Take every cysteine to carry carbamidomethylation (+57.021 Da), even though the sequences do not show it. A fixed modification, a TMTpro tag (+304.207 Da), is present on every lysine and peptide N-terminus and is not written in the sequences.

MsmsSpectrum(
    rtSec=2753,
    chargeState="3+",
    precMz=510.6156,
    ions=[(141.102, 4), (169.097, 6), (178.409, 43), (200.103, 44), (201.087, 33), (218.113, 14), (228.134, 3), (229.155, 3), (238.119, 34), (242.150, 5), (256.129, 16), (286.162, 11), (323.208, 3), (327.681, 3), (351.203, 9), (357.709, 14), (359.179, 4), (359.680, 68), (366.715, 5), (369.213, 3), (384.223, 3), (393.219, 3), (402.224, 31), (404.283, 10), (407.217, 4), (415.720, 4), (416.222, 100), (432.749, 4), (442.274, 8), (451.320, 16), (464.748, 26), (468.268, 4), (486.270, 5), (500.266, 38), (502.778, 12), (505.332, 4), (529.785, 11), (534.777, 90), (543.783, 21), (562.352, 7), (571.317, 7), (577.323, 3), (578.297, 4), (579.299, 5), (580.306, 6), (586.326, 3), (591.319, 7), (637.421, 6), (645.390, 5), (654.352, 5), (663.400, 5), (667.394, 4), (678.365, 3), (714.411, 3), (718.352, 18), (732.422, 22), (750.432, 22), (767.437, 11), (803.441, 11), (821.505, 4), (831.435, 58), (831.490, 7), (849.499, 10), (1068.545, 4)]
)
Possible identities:
1) HEM(ox)LPASLIQA (0.99)
Elemental formula: C61[13C]7H113N15[15N]2O20S
Theoretical neutral mass: 1528.8244 Da
Precursor mass error: +0.4 ppm
Explained intensity: 68%
Backbone bonds with an ion: 8 of 10
Organism: Homo sapiens
Measured neutral mass: 1528.825 Da
Peptide ends: one end was not made by the enzyme
Order not shown by the fragments: Q10-A11
Marked peaks:
ion	m/z
int PA-CO	141.102
int PA	169.097
y2-H2O	200.103
y2-NH3	201.087
y2	218.113
int PAS-H2O	238.119
int IQ	242.150
int PAS	256.129
b2^2	286.162
b3^2	359.680
int LPAS	369.213
b4-H2O^2	407.217
b4^2	416.222
b1	442.274
b5^2	464.748
b6^2	500.266
b7-H2O^2	534.777
b7^2	543.783
b2	571.317
b8-H2O^2	591.319
b3-CH4SO	654.352
b3	718.352
b4-CH4SO	767.437
a4	803.441
b4	831.435
b7-H2O	1068.545

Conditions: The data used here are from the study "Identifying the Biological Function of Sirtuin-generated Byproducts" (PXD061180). Species: Homo sapiens. Conditions of this sample: strain: HCT116; material: cell lysate; extract: soluble fraction after 48-58 °C heat gradient; multiplexed treatments: water control, O-acetyl-ADP-ribose, ADP-ribose, nicotinamide, NAD, AMP (1 mM each). Enzyme: trypsin. Fragmentation: HCD; instrument: Orbitrap Fusion Lumos.